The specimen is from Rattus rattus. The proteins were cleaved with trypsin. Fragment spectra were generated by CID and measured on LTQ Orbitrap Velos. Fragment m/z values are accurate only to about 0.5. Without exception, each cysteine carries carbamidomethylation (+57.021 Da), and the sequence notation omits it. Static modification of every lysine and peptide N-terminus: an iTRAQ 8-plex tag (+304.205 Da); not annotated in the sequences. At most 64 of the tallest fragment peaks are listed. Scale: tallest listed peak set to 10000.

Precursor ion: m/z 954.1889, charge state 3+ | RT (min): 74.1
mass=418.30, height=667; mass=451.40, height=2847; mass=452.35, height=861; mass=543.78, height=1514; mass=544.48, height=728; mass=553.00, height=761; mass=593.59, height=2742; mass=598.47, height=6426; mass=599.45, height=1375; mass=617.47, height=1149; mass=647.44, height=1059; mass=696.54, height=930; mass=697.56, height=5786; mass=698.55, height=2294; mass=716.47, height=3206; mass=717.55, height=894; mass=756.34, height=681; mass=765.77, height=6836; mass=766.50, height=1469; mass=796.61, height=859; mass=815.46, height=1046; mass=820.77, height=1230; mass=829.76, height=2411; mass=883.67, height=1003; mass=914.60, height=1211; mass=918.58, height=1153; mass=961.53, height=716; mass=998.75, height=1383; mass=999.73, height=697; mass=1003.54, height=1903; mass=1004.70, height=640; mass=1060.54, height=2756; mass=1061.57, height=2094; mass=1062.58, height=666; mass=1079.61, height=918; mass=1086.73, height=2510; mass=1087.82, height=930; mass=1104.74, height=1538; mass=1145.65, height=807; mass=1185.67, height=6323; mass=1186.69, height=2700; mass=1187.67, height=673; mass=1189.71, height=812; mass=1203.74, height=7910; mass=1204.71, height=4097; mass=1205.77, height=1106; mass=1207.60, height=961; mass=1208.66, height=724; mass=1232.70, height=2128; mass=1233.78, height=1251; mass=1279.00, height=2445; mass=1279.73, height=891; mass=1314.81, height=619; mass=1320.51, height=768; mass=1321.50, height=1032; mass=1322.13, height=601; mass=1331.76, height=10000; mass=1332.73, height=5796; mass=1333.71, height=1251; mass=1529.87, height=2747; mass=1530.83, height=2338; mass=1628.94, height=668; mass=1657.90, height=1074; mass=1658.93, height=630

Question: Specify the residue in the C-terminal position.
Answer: K, that is, lysine.

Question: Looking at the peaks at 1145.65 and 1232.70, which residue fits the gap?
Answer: Between the peaks lies a gap of 87.05, matching serine (S), for which the residue mass is 87.03.

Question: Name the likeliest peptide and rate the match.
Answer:
1. LQAVSEATVQPSLSM[Oxidation]DSVVFK (99%)

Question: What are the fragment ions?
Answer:
- 451.40: y1
- 598.47: y2
- 697.56: y3
- 796.61: y4
- 883.67: y5
- 998.75: y6
- 1145.65: y7
- 1232.70: y8
- 1529.87: y11
- 765.77: y11²⁺
- 1657.90: y12
- 829.76: y12²⁺
- 418.30: b1
- 617.47: b3
- 716.47: b4
- 1003.54: b7
- 1104.74: b8
- 553.00: b8²⁺
- 1203.74: b9
- 1331.76: b10
- 1628.94: b13
- 815.46: b13²⁺
- 756.34: y11-H2O²⁺
- 914.60: b6-H2O
- 1086.73: b8-H2O
- 1185.67: b9-H2O
- 1314.81: b10-NH3
- 452.35: y1 M+1
- 698.55: y3 M+1
- 717.55: b4 M+1
- 999.73: y6 M+1
- 1004.70: b7 M+1
- 1087.82: b8-H2O M+1
- 1204.71: b9 M+1
- 1233.78: y8 M+1
- 1332.73: b10 M+1
- 1530.83: y11 M+1
- 1658.93: y12 M+1

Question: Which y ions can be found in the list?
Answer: y1, y2, y3, y4, y5, y6, y7, y8, y11 and y12.